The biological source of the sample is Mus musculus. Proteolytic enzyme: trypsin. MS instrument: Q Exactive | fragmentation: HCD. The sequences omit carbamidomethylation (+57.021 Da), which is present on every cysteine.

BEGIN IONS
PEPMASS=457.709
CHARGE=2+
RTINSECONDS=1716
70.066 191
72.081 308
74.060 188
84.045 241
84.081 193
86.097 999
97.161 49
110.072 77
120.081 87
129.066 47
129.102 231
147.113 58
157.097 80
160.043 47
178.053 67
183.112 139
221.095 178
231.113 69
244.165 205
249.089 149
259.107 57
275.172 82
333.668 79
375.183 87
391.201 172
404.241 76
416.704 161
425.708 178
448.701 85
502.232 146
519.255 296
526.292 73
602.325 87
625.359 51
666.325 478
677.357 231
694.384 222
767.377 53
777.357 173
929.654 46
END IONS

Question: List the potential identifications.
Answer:
  M[Oxidation]TFQM[Oxidation]PK	0.99

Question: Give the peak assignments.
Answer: y1 147.113; y2 244.165; y3 391.201; y4 519.255; y5 666.325; y5²⁺ 333.668; y6 767.377; b2 249.089; y1-H2O 129.102; y4-NH3 502.232; y5-CH4SO 602.325; y6-H2O²⁺ 375.183; a2 221.095; prec-CH4SO²⁺ 425.708; prec-H2O²⁺ 448.701; P immonium 70.066; T immonium 74.060; Q-NH3 immonium 84.045; K-NH3 immonium 84.081; F immonium 120.081

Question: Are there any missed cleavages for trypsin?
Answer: None present.

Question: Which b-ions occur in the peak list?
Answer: b2.

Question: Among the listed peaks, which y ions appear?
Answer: y1, y2, y3, y4, y5 and y6.